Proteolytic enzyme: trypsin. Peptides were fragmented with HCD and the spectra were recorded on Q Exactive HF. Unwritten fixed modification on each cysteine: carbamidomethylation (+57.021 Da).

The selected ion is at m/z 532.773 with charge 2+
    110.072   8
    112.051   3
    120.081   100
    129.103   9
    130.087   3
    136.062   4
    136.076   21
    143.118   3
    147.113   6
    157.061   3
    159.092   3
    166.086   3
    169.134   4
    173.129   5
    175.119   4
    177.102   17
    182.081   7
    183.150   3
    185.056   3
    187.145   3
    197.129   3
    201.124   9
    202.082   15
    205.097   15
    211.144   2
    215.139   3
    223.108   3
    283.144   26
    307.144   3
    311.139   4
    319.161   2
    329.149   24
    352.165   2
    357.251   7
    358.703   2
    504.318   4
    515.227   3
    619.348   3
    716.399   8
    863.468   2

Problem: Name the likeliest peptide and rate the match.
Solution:
* SNFPDFPLK (prob. 99%)

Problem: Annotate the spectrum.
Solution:
* 120.081 = imm F
* 129.103 = y1-H2O
* 130.087 = y1-NH3
* 147.113 = y1
* 183.150 = int. PL-CO
* 185.056 = b2-NH3
* 202.082 = b2
* 211.144 = int. PL
* 357.251 = y3
* 358.703 = y6 2+
* 504.318 = y4
* 619.348 = y5
* 716.399 = y6
* 863.468 = y7